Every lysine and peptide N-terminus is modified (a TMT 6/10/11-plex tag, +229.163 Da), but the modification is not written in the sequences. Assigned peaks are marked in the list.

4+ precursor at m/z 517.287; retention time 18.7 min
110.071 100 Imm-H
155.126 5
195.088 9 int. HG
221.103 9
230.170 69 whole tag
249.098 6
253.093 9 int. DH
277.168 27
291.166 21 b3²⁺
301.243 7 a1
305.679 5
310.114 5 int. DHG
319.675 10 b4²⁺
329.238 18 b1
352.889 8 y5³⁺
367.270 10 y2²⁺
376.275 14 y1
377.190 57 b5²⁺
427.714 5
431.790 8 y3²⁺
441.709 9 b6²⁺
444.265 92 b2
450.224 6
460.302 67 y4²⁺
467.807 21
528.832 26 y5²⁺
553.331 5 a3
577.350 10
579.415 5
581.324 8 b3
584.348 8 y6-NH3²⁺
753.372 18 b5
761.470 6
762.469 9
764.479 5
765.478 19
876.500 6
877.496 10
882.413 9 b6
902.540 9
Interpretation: VDHGDEQHGEKK
Match probability: 0.99
Formula: C80[13C]12H147N22[15N]3O28; Calculated mass: 2065.1161 Da; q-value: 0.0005; Protein: Dehydrin 3 (Dhn3, O04118); Organism: Pisum sativum; Observed mass: 2065.119 Da; Order not shown by the fragments: none

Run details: Organism(s): Lathyrus oleraceus subsp. oleraceus. Recorded for this sample: material: seed protein isolate. Proteins were cut into peptides with trypsin. The mass spectrometer used was Q Exactive, with HCD as the fragmentation method.